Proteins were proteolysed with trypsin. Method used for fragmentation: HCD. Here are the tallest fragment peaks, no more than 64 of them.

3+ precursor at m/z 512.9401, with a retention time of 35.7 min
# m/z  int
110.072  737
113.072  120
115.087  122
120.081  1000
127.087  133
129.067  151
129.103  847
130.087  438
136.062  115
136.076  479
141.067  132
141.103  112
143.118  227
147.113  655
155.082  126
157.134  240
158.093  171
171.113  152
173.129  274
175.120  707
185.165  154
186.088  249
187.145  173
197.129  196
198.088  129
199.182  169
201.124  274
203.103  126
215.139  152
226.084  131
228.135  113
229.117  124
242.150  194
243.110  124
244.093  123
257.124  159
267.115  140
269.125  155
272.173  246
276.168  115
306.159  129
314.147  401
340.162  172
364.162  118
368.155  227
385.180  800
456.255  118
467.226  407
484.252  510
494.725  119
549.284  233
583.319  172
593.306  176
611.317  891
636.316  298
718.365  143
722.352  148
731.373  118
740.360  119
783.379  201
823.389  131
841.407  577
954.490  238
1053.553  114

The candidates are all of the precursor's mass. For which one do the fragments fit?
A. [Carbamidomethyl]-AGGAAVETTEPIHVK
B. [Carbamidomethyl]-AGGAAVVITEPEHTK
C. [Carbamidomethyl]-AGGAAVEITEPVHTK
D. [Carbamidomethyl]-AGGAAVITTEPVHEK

Option: B; peptide: [Carbamidomethyl]-AGGAAVVITEPEHTK.

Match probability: 0.90
Annotation: 110.072 (Imm-H), 129.067 (b1), 129.103 (y1-H2O), 130.087 (y1-NH3), 143.118 (internal AV-CO), 147.113 (y1), 158.093 (a2), 171.113 (internal AV), 186.088 (b2), 187.145 (internal IT-CO), 197.129 (internal IT-H2O), 215.139 (internal IT), 242.150 (internal AAV), 243.110 (b3), 257.124 (internal GGAA), 306.159 (y5++), 314.147 (b4), 364.162 (internal PEH), 368.155 (internal EHT), 385.180 (b5), 456.255 (a6), 484.252 (b6), 583.319 (b7), 593.306 (y5-H2O), 611.317 (y5), 722.352 (y6-H2O), 740.360 (y6), 823.389 (y7-H2O), 841.407 (y7), 954.490 (y8), 1053.553 (y9)